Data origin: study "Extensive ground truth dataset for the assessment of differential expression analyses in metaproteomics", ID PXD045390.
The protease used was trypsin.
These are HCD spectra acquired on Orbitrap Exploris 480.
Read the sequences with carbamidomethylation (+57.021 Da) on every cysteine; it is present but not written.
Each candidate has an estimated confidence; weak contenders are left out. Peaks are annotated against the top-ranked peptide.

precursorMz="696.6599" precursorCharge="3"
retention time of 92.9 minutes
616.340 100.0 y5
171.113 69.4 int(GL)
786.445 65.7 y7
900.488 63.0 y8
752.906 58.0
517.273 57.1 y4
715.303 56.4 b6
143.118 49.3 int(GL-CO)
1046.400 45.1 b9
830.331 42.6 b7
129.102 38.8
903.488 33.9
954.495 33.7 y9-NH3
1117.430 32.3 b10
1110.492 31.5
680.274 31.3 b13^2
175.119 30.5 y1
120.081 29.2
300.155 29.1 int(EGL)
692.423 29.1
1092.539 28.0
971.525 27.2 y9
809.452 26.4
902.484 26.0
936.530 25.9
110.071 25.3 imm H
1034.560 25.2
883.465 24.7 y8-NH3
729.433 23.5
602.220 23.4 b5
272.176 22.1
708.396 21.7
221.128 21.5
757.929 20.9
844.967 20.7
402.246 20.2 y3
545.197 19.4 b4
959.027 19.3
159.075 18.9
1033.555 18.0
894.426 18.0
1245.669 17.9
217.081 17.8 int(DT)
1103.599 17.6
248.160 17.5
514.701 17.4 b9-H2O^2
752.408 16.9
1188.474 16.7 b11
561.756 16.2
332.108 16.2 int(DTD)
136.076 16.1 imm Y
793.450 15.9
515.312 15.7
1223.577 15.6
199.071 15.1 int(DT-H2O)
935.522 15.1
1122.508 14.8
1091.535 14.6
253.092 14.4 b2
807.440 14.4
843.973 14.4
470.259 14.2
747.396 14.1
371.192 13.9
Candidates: {"HDYEGLDTDAANGLVDNLR": "confident, 99%"}
Modified residues: none
Molecular formula: C87H134N26O34
Share of listed intensity explained: 54%
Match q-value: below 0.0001
Neutral mass: 2086.958 Da
Stretches of unproven order: H1-D2, Y3-E4, T8-D9, N17-L18
Likely co-fragmented peptide: ASDETAVAVAASLGVSEDKIR (3+), giving 159.075 (b2); 747.396 (y6); 903.488 (y8); 1103.599 (y10); 1245.669 (y12)